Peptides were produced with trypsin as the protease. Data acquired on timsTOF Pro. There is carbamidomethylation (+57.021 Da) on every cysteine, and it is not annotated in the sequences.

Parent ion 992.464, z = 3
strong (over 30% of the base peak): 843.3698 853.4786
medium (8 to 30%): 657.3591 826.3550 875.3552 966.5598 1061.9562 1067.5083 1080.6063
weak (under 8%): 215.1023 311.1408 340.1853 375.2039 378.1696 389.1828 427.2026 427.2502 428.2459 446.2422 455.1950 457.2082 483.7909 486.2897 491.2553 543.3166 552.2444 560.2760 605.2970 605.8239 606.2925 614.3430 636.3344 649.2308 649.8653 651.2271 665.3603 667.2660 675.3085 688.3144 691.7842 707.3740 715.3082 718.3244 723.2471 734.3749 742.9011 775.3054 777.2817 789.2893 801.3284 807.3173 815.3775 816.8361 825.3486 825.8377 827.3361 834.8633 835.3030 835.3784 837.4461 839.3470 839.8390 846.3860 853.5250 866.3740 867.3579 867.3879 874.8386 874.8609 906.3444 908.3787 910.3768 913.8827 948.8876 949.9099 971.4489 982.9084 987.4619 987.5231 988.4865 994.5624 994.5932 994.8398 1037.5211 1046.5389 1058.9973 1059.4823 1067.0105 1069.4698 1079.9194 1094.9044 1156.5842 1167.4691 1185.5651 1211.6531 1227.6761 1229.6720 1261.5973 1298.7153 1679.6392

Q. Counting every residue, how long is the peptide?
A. 25 residues in total.

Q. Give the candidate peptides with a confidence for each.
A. FYGSPYQPEFCDWAFNLPVNGPELK
Est. probability: 0.99

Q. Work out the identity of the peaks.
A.
- 486.2897: y4
- 543.3166: y5
- 657.3591: y6
- 853.4786: y8
- 427.2502: y8++
- 966.5598: y9
- 483.7909: y9++
- 1080.6063: y10
- 1227.6761: y11
- 614.3430: y11++
- 1298.7153: y12
- 649.8653: y12++
- 742.9011: y13++
- 1067.0105: y18++
- 311.1408: b2
- 455.1950: b4
- 552.2444: b5
- 715.3082: b6
- 843.3698: b7
- 1069.4698: b9
- 605.8239: y11-NH3++
- 825.3486: b7-H2O
- 826.3550: b7-NH3
- 427.2026: a4
- 815.3775: a7
- 340.1853: int(PEL)
- 375.2039: int(FNL)
- 389.1828: int(PYQ)
- 446.2422: int(AFNL)
- 649.2308: int(PEFCD)
- 1067.5083: y18++ 13C

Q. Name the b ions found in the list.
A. b2, b4, b5, b6, b7 and b9.

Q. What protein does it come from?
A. Calcineurin-like phosphoesterase domain-containing protein (EDS130_LOCUS17126, A0A814K0H4, Adineta ricciae), residues 130 to 154 (other genes whose proteins hold it: 1).